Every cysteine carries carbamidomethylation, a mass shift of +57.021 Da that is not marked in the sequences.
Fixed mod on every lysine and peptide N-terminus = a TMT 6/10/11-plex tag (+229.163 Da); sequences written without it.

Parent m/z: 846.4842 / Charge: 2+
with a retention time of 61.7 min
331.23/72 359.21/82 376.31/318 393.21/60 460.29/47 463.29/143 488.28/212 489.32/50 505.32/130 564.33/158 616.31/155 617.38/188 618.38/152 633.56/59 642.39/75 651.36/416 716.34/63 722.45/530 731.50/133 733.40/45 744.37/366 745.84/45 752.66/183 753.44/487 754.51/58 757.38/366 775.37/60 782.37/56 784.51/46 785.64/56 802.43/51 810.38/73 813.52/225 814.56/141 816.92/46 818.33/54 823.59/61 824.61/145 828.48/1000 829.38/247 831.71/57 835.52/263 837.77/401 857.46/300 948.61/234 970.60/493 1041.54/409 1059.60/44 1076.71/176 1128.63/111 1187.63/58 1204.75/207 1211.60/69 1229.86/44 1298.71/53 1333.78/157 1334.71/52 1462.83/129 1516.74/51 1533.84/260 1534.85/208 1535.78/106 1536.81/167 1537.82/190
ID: EEQQLLASTSK (secure, 99%)
Theoretical neutral mass: 1690.9507 Da | Error: +1.9 ppm | Backbone bonds with an ion: 10 of 10 | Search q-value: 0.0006 | Measured neutral mass: 1690.954 Da
Peaks accounted for:
331.23 a1
359.21 b1
376.31 y1
460.29 a2
463.29 y2
488.28 b2
489.32 b2 isotope
564.33 y3
616.31 b3
651.36 y4
716.34 a4
722.45 y5
744.37 b4
835.52 y6
837.77 precursor-H2O++
857.46 b5
948.61 y7
970.60 b6
1041.54 b7
1059.60 y8-NH3
1076.71 y8
1128.63 b8
1187.63 y9-NH3
1204.75 y9
1211.60 b9-H2O
1229.86 b9
1298.71 b10-H2O
1333.78 y10
1334.71 y10 isotope

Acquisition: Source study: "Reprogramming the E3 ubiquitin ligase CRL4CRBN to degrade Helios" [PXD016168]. The specimen is from Homo sapiens. Recorded for this sample: run type: fraction series; strain: Jurkat; material: cells; health: T-cell acute lymphoblastic leukemia cell line; time: 4 hours; tmt channels: vehicle (DMSO) x3, ALV1 1 µM, ALV2 1 µM; fraction: 7. The protease here was trypsin. Data were collected with CID fragmentation on Orbitrap Fusion Lumos. Fragment m/z values are accurate only to about 0.5.